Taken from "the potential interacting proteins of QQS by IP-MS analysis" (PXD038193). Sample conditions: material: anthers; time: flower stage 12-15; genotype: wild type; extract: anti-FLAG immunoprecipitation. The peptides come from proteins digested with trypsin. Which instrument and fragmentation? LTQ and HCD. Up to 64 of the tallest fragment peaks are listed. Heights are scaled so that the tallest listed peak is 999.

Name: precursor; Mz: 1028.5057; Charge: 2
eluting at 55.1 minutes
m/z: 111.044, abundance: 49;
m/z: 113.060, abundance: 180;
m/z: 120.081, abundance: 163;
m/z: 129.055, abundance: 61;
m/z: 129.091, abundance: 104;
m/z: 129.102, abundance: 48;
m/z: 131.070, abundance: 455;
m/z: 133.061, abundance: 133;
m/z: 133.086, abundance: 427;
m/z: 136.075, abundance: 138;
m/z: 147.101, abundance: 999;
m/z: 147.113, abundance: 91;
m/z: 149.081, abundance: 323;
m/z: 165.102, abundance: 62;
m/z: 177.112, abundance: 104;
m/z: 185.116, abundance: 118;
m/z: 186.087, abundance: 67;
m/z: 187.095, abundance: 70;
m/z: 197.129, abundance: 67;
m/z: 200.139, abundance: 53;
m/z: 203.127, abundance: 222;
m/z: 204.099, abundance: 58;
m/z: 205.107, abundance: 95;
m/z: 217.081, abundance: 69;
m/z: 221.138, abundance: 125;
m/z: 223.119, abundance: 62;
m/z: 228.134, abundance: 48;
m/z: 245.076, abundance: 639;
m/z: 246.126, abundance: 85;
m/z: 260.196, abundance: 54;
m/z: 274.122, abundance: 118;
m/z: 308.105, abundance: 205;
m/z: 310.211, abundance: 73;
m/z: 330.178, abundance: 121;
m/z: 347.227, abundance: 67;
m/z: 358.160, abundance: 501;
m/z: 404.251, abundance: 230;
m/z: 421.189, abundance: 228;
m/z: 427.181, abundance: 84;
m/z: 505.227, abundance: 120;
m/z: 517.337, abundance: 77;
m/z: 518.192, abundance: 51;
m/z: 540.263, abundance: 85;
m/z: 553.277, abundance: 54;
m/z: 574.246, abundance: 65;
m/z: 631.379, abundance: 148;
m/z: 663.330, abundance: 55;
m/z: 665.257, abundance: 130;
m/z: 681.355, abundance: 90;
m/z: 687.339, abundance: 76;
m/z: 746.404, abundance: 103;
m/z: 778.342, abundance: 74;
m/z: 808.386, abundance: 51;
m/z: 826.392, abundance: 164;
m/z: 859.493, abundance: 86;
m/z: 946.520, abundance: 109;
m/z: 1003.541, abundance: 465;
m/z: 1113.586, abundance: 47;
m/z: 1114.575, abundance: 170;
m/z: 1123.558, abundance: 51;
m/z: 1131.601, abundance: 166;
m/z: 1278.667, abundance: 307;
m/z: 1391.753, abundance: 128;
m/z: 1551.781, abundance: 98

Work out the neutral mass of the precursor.
Using (m/z − 1.00728) × 2, the mass is 2054.997 Da.

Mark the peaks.
| m/z | ion |
|---|---|
| 147.113 | y1 +K |
| 260.196 | y2 +L |
| 347.227 | y3 +S |
| 404.251 | y4 +G |
| 517.337 | y5 +L |
| 631.379 | y6 +N |
| 746.404 | y7 +D |
| 859.493 | y8 +L |
| 946.520 | y9 +S |
| 1003.541 | y10 +G |
| 1131.601 | y11 +Q |
| 1278.667 | y12 +F |
| 1391.753 | y13 +L |
| 1551.781 | y14 +C[Carbamidomethyl] |
| 245.076 | b2 +DE |
| 358.160 | b3 +I |
| 505.227 | b4 +F |
| 665.257 | b5 +C[Carbamidomethyl] |
| 778.342 | b6 +L |
| 129.102 | y1-H2O |
| 1113.586 | y11-H2O |
| 1114.575 | y11-NH3 |
| 217.081 | a2 |
| 186.087 | int. QG |
| 200.139 | int. NL-CO |
| 228.134 | int. NL |
| 246.126 | int. C[Carbamidomethyl]L-CO |
| 274.122 | int. C[Carbamidomethyl]L |
| 308.105 | int. FC[Carbamidomethyl] |
| 421.189 | int. IFC[Carbamidomethyl] |
| 120.081 | imm. F |

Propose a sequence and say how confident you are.
DEIFC[Carbamidomethyl]LFQGSLDNLGSLK
Certainty: high

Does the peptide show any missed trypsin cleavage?
None present.

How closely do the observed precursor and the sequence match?
Computed m/z 1028.5064, giving -0.7 ppm error.

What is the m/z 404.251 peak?
The ion y4 gives the peak at m/z 404.251; it corresponds to the last 4 residues (GSLK), charge 1+.